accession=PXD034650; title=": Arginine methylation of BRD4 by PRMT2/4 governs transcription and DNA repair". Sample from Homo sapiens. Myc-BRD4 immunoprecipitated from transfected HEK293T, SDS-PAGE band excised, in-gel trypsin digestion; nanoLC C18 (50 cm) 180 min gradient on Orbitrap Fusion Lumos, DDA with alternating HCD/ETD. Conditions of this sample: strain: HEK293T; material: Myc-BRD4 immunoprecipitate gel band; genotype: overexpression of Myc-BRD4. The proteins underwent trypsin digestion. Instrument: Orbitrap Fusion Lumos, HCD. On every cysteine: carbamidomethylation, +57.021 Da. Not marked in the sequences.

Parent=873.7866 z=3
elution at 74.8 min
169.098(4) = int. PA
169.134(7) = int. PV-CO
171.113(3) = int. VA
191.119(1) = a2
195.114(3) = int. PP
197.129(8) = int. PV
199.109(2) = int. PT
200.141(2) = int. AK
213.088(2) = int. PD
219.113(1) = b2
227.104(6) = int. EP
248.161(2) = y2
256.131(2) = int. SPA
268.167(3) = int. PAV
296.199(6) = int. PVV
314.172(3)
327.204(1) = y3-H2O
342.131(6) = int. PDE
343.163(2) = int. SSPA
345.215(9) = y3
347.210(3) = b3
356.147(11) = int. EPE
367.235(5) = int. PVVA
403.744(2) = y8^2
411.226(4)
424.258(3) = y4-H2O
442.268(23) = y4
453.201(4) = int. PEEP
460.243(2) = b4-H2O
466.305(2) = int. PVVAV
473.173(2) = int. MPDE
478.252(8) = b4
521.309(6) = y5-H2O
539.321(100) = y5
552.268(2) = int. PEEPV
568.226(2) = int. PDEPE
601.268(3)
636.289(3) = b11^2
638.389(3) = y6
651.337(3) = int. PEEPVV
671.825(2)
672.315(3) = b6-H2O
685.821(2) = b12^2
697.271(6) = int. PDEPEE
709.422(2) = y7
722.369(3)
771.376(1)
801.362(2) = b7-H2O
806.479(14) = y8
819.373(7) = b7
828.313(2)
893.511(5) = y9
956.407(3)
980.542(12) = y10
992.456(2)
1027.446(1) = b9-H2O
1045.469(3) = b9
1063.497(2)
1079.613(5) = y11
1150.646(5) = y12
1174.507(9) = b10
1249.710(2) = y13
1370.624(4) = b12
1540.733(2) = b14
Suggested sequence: FAKMPDEPEEPVVAVSSPAVPPPTK
ID confidence: confident
Modifications: none; Bonds covered: 19 of 24; Source protein: Bromodomain-containing protein 4 (BRD4, O60885); Protein positions: 454-478; Organism: Homo sapiens; Measured neutral mass: 2618.338 Da; Stretches of unproven order: F1-A2, P5-E7, P8-E9, T24-K25